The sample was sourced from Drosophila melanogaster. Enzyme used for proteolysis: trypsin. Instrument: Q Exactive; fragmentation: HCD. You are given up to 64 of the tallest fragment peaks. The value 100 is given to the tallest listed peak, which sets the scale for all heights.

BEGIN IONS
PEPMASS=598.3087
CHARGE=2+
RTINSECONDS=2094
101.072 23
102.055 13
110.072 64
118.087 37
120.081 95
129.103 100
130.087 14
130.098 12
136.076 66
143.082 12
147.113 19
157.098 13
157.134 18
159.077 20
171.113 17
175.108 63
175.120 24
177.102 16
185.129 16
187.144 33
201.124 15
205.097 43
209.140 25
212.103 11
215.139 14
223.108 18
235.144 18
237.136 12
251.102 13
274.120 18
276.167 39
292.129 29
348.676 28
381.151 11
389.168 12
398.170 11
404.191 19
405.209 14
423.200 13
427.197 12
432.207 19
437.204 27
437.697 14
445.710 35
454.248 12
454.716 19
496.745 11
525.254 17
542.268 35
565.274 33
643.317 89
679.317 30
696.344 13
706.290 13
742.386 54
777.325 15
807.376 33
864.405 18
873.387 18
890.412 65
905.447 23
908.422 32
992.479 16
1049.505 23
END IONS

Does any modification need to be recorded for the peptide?
Modifications to report: none.

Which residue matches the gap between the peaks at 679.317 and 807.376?
Measured gap 128.059 versus residue mass 128.059: a match to glutamine (Q).

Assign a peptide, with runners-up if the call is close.
LADHQNQTIGV
Estimated confidence: confident

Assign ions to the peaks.
101.072: imm Q, 110.072: imm H, 118.087: y1, 157.098: y2-18, 157.134: a2, 175.108: y2, 185.129: b2, 381.151: internal-DHQ, 404.191: b7^2, 445.710: b8-18^2, 454.716: b8^2, 565.274: b5, 679.317: b6, 807.376: b7, 890.412: b8-18, 908.422: b8

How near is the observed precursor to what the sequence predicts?
The theoretical value, m/z 598.3069, yields a relative error of +3.0 ppm.

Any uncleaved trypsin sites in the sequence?
Count: 0.